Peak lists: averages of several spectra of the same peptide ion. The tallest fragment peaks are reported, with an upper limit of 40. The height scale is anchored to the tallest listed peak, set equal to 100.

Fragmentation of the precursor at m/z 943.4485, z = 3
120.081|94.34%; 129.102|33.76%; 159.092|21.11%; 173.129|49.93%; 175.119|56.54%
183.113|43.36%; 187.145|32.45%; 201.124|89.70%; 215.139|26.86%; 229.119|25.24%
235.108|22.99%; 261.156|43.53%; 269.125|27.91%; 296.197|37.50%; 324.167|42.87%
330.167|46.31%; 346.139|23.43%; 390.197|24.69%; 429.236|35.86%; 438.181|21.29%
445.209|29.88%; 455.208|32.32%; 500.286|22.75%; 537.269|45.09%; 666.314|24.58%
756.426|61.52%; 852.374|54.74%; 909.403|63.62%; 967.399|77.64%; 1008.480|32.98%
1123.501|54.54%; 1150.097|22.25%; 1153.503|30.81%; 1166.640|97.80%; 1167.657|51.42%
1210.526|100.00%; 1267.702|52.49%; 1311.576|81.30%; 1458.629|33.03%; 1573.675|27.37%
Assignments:
| m/z | ion |
|---|---|
| 120.081 | Imm-F |
| 159.092 | Imm-W |
| 175.119 | y1 |
| 455.208 | y8++ |
| 909.403 | y8 |
| 1008.480 | y9 |
| 1123.501 | y10 |
Interpretation: LWDTLSARLDFC[+57.0215]NLDVNDTAAFN[+0.9840]R (confidence 50%); else LWDTLSARLDFC[+57.0215]NLDVN[+0.9840]DTAAFNR (confidence 10%); else something unlisted (confidence 40%)
The site of the modification is ambiguous.

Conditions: organism=Escherichia coli. The fragments were produced by HCD.